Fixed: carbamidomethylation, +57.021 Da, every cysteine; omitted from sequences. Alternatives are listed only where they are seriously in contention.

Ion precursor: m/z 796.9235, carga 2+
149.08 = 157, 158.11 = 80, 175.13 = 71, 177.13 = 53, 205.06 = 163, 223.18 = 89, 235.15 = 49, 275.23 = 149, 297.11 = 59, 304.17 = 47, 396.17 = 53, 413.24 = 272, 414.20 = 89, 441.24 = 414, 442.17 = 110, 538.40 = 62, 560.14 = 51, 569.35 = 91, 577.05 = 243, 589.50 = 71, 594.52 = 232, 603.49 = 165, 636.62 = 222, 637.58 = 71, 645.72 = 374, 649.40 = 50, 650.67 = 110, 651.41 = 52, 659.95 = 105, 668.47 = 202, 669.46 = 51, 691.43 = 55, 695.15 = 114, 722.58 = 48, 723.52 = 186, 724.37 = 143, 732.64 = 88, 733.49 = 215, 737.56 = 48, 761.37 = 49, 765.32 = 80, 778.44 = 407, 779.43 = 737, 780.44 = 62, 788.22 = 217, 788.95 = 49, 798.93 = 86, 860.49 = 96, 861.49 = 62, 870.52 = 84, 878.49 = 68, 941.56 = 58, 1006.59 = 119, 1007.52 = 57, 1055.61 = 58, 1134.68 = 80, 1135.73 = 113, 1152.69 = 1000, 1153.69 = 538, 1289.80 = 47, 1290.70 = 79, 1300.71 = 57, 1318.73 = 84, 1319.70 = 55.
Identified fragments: 275.23 = y2 +KK, 589.50 = y5 +NSL, 733.49 = y7 +GS, 870.52 = y8 +H, 941.56 = y9 +A, 1055.61 = y10 +N, 1152.69 = y11 +P, 577.05 = y11++, 1289.80 = y12 +H, 645.72 = y12++, 695.15 = y13++ +V, 205.06 = b2 +GF, 304.17 = b3 +V, 441.24 = b4 +H, 538.40 = b5 +P, 723.52 = b7 +NA, 860.49 = b8 +H, 603.49 = b12++, 1318.73 = b13 +L, 659.95 = b13++, 1134.68 = y11-H2O, 636.62 = y12-H2O++, 1300.71 = b13-H2O, 177.13 = a2, 413.24 = a4, 1290.70 = a13, 788.22 = precursor-H2O++, 442.17 = b4 isotope, 861.49 = b8 isotope, 1153.69 = y11 isotope, 1319.70 = b13 isotope
Candidates:
- GFVHPNAHGSNSLKK, probability 99%
Chemical formula: C70H109N23O20; Theoretical neutral mass: 1591.8219 Da; Matched intensity: 59%; Backbone bonds with an ion: 10 of 14; Protein match: DUF2779 domain-containing protein (Tb11.02.4660, Q384Y7); Protein positions: 799-813; Species: Trypanosoma brucei; Measured neutral mass: 1591.832 Da; Order not shown by the fragments: G1-F2, G9-S10, N11-S12

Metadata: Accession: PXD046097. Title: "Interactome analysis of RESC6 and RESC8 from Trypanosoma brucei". The biological source of the sample is Trypanosoma brucei. Recorded for this sample: strain: procyclic form 29-13; material: mitochondrial extract; extract: streptavidin pulldown of biotinylated proteins; genotype: RESC6-TurboID, RESC14 RNAi. Proteins were cut into peptides with trypsin. Spectra were acquired by HCD fragmentation; the instrument was Orbitrap Fusion Lumos. Low-resolution MS/MS; allow 0.5 m/z on fragment masses.